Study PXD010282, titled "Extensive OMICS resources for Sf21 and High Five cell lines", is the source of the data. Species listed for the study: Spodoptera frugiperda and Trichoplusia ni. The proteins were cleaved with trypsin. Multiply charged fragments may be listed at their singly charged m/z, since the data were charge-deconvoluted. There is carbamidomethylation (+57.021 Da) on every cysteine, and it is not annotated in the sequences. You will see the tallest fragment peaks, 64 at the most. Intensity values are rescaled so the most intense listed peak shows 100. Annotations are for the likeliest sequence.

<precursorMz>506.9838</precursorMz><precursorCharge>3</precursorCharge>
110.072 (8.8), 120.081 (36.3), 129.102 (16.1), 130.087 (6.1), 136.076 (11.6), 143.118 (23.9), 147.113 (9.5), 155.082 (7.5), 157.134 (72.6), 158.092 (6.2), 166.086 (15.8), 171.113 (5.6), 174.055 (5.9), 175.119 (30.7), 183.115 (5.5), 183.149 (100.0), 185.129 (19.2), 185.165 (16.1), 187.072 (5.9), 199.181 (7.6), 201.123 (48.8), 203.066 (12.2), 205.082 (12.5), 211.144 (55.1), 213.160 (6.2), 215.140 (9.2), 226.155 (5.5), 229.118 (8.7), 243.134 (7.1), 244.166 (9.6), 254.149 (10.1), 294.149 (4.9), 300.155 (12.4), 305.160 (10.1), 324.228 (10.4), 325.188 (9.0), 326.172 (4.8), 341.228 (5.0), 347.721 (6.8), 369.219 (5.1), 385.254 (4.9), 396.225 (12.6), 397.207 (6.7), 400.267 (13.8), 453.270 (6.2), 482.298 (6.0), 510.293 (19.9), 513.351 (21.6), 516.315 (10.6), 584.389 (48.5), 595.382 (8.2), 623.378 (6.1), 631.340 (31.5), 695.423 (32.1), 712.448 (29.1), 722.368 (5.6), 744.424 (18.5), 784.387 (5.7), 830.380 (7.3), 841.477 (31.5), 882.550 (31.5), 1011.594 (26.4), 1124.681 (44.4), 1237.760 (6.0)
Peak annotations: 129.102 (y1-H2O) | 130.087 (y1-NH3) | 147.113 (y1) | 157.134 (a2) | 185.129 (b2) | 226.155 (y2-H2O) | 244.166 (y2) | 300.155 (internal-IEG) | 324.228 (internal-LPI) | 341.228 (internal-AIR) | 400.267 (y3) | 453.270 (internal-PIIE) | 510.293 (internal-PIIEG) | 513.351 (y4) | 584.389 (y5) | 623.378 (internal-PIIEGL) | 695.423 (y6-NH3) | 712.448 (y6) | 882.550 (y8) | 1011.594 (y9) | 1124.681 (y10) | 1237.760 (y11)
Peptide matches:
* ALPIIEGLQAIRPK: 99%
Modified residues: none | Molecular formula: C70H123N19O18 | Monoisotopic mass: 1517.9293 Da | Precursor error: +0.1 ppm | Explained intensity: 41% | Bond coverage: 11 of 13 | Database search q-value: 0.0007 | Residues the ladder does not order: A1-L2, G7-L8